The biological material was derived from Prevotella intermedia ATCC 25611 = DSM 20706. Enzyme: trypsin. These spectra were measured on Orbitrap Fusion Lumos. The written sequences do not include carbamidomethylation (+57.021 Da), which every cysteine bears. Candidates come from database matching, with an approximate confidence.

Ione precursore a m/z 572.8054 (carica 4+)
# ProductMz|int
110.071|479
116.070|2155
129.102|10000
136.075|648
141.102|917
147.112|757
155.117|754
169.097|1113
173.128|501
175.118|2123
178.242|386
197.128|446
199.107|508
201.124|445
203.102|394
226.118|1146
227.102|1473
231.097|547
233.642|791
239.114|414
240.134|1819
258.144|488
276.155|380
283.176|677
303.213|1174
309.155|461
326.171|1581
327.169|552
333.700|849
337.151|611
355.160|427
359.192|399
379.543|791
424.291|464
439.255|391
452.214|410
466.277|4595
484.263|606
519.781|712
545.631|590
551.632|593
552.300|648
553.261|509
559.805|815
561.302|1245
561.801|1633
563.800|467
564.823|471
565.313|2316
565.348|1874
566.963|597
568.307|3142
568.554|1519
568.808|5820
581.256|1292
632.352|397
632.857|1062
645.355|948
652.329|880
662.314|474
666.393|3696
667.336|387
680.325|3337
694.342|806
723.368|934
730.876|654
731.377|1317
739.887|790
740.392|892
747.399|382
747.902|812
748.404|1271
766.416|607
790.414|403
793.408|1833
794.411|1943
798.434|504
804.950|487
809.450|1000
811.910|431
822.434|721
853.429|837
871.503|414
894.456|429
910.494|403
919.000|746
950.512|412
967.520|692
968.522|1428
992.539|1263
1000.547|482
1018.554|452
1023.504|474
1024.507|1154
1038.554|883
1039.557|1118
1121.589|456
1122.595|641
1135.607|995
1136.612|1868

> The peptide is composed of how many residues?
Residues: 20.

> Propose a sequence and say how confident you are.
  QNKPEVITEKPAGTETVYKR [90%]

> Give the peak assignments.
175.118: y1, 303.213: y2, 466.277: y3, 233.642: y3^2, 565.348: y4, 283.176: y4^2, 666.393: y5, 333.700: y5^2, 1121.589: y10, 561.302: y10^2, 740.392: y13^2, 809.450: b7, 910.494: b8, 747.399: b14^2, 552.300: y10-H2O^2, 950.512: y17-H2O^2, 226.118: b4-NH3^2, 568.307: parent-H2O^4, 568.554: parent-NH3^4, 326.171: internal PEV, 359.192: internal TEK, 439.255: internal PEVI, 136.075: imm Y, 561.801: y10^2 M+1

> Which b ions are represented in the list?
b7, b8 and b14.

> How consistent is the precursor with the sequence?
Error -10.8 ppm vs. calculated m/z 572.8116.

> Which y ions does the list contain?
y1, y2, y3, y4, y5, y10 and y13.